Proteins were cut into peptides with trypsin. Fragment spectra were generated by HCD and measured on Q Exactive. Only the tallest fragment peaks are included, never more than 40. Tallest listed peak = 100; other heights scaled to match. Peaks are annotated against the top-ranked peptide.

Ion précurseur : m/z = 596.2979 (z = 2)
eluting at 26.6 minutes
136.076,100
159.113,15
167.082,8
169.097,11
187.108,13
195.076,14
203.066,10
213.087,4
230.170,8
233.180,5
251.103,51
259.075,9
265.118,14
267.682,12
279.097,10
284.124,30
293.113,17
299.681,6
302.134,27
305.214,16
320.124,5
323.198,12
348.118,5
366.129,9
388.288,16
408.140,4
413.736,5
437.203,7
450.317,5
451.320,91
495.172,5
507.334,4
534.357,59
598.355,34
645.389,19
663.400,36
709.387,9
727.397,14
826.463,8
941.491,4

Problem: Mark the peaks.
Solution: 451.320 [y1 +K[TMTpro]], 598.355 [y2 +M[Oxidation]], 727.397 [y3 +E], 187.108 [b2 +VS], 302.134 [b3 +D], 534.357 [y2-CH4SO], 663.400 [y3-CH4SO], 709.387 [y3-H2O], 826.463 [y4-CH4SO], 941.491 [y5-CH4SO], 169.097 [b2-H2O], 284.124 [b3-H2O], 159.113 [a2], 203.066 [internal-SD], 251.103 [internal-DY-CO], 265.118 [internal-YE-CO], 279.097 [internal-DY], 293.113 [internal-YE], 348.118 [internal-SDY-H2O], 366.129 [internal-SDY], 408.140 [internal-DYE], 495.172 [internal-SDYE], 136.076 [Imm-Y], 305.214 [tag ion]

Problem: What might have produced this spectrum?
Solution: VSDYEM[Oxidation]K[TMTpro] (confidence 0.99)